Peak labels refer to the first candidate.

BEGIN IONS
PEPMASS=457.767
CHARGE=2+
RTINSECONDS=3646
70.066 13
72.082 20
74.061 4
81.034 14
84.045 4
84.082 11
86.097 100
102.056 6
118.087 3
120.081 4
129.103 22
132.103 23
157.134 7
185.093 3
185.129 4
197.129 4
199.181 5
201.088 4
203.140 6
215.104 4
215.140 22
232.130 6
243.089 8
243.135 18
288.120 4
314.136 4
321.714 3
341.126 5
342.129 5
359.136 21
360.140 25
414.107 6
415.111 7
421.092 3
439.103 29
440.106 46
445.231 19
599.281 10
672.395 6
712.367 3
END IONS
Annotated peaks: y1 at 132.103 | y4 at 445.231 | y6 at 672.395 | b2 at 243.135 | a2 at 215.140 | int. PS at 185.093 | int. PSE at 314.136 | imm(P) at 70.066 | imm(V) at 72.082 | imm(E-H2O) at 84.045 | imm(K-NH3) at 84.082 | imm(L/I) at 86.097 | imm(E) at 102.056
Putative IDs:
1. LEVKPSEL | 60%
2. something unlisted | 40%

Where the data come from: The origin of the sample is Homo sapiens. Sample details: strain: HAP1; material: cultured cells; extract: HLA class I immunopeptides (W6/32 immunoprecipitation). Keep in mind that nobody digested this sample with a protease before measuring it. Precursors were fragmented using HCD; instrument: Q Exactive HF.